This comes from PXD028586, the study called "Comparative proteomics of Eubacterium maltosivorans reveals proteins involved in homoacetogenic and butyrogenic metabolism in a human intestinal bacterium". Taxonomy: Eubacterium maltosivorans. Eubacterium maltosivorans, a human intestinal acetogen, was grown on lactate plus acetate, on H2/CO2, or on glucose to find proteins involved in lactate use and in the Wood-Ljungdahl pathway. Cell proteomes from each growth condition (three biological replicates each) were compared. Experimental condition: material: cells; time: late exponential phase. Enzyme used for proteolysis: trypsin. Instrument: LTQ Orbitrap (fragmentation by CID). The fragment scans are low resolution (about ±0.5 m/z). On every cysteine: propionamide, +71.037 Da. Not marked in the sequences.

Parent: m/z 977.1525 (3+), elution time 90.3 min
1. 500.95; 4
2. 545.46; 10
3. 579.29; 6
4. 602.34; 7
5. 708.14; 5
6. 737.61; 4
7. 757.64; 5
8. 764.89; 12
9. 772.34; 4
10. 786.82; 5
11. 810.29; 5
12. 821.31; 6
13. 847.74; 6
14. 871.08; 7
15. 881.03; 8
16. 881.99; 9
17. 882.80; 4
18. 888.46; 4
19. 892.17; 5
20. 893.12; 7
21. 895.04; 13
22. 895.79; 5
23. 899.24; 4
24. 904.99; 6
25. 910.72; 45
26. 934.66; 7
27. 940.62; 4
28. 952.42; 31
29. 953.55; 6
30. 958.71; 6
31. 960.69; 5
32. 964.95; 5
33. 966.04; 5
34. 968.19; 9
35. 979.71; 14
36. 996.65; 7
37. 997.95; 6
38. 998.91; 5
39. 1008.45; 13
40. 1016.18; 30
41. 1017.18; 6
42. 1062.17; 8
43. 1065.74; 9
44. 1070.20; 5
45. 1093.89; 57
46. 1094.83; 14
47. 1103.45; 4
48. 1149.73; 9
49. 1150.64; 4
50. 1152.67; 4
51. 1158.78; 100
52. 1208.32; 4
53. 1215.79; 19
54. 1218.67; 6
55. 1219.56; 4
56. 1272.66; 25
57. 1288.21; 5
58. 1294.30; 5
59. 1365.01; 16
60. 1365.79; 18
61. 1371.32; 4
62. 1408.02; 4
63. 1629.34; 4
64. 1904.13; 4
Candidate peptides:
  TVGENIEGVQNM(ox)NPEVIRPVENPYSK: confident, 99%
Modified residues: oxidation on M12
Elemental formula: C125H201N35O44S
Precursor error: +2.4 ppm
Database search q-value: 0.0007
Ions assigned: 545.46 is y9++, 764.89 is y13++, 895.04 is y15++, 910.72 is y24+++, 952.42 is y16++, 1016.18 is y17++, 1065.74 is y18++, 1093.89 is y19++, 1149.73 is y20-H2O++, 1152.67 is b21-H2O++, 1158.78 is y20++, 1218.67 is b22++, 1365.01 is y24++